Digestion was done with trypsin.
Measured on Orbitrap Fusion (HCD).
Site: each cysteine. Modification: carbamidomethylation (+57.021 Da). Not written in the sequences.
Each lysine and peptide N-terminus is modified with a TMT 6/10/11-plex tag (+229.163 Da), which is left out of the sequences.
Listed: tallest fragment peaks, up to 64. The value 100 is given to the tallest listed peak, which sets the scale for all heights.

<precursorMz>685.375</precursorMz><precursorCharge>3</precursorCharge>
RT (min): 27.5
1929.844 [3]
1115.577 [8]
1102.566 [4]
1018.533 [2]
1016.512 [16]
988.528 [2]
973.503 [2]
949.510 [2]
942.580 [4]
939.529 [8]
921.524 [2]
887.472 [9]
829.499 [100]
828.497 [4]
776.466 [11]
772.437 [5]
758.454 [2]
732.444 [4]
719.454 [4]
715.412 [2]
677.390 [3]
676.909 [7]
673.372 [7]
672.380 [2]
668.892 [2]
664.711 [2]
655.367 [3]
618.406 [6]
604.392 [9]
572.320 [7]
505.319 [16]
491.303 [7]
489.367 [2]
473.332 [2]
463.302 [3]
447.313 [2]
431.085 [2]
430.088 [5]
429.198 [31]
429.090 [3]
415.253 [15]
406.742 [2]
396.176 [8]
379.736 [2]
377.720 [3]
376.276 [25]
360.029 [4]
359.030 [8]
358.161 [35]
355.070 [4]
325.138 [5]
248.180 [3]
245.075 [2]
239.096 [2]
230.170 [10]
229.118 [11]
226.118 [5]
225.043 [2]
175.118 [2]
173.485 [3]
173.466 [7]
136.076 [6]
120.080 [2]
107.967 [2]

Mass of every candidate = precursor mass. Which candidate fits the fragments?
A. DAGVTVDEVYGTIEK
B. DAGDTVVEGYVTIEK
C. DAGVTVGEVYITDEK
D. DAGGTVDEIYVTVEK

DAGVTVDEVYGTIEK (A).

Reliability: almost certain
Assignments:
- 376.276: y_1
- 505.319: y_2
- 1016.512: b_8
- 776.466: y_5
- 230.170: cleaved tag
- 887.472: b_7
- 1115.577: b_9
- 939.529: y_6
- 572.320: b_4
- 673.372: b_5
- 618.406: y_3
- 136.076: immonium Y
- 772.437: b_6
- 719.454: y_4
- 655.367: b_5-18
- 758.454: y_5-18
- 379.736: y_5-18(2+)
- 921.524: y_6-18